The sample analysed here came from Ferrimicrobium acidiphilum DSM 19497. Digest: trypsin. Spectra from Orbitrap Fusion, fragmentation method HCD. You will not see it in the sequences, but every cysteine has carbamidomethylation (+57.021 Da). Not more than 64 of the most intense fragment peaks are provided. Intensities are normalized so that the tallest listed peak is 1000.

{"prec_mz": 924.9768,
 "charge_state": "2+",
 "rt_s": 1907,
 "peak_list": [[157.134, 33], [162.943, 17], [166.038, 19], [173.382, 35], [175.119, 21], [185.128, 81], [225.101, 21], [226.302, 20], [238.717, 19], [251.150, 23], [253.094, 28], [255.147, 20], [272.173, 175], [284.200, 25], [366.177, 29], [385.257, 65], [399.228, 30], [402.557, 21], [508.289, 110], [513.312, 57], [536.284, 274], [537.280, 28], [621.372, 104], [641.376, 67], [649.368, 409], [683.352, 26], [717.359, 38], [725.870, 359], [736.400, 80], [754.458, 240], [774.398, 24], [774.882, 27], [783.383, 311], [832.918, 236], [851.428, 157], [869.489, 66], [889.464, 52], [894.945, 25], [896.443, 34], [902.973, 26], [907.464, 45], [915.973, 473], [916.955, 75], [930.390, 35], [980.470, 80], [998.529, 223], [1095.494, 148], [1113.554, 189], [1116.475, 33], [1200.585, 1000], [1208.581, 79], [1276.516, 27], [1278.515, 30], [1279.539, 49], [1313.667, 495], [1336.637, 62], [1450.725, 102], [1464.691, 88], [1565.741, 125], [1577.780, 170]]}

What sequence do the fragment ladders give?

The precursor has m/z 924.9768 and charge 2+, which gives a neutral mass of 1847.939 Da.

y series | from C-terminus | start H2O + H+ (19.018):
y1 175.119: +156.101 = R
y2 272.173: +97.054 = P
y3 385.257: +113.084 = L/I
y4 513.312: +128.055 = Q
y5 641.376: +128.064 = Q
y6 754.458: +113.082 = L/I
y7 869.489: +115.031 = D
y8 998.529: +129.040 = E
y9 1113.554: +115.025 = D
y10 1200.585: +87.031 = S
y11 1313.667: +113.082 = L/I
y12 1450.725: +137.058 = H
y13 1565.741: +115.016 = D
MH+ - last y ion: 283.21 = a gap that this step does not resolve

For the b series, read from the N-terminus and start from a proton (1.007):
b2 185.128: +184.121 = a gap that may be A + L/I (this step gives no order)
b3 284.200: +99.072 = V
b4 399.228: +115.028 = D
b5 536.284: +137.056 = H
b6 649.368: +113.084 = L/I
b7 736.400: +87.032 = S
b8 851.428: +115.028 = D
b9 980.470: +129.042 = E
b10 1095.494: +115.024 = D
b11 1208.581: +113.087 = L/I
b12 1336.637: +128.056 = Q
b13 1464.691: +128.054 = Q
b14 1577.780: +113.089 = L/I
Difference between MH+ less water and the last b ion: 253.16 = a gap that may be P + R (this step gives no order)

What the steps support is (184.121 Da)VDHLSDEDLQQLPR; they leave the rest open. Any L could be I.

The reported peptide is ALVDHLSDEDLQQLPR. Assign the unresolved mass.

184.121 Da is AL, whose residues add up to 184.121.
Total: 1847.938 Da calculated, 1847.939 Da from the precursor.

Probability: 99%
Assignments: {"y1": 175.119, "y2": 272.173, "y3": 385.257, "y4": 513.312, "y5": 641.376, "y6": 754.458, "y7": 869.489, "y8": 998.529, "y9": 1113.554, "y10": 1200.585, "y11": 1313.667, "y12": 1450.725, "y12(2+)": 725.870, "y13": 1565.741, "y13(2+)": 783.383, "y14(2+)": 832.918, "y15(2+)": 889.464, "b2": 185.128, "b3": 284.200, "b4": 399.228, "b5": 536.284, "b6": 649.368, "b7": 736.400, "b8": 851.428, "b9": 980.470, "b10": 1095.494, "b11": 1208.581, "b12": 1336.637, "b13": 1464.691, "b14": 1577.780, "y2-17": 255.147, "y12-17(2+)": 717.359, "a2": 157.134, "a5": 508.289, "a6": 621.372, "prec-18(2+)": 915.973, "int DH-28": 225.101, "int HL": 251.150, "int DH": 253.094, "int DHL": 366.177}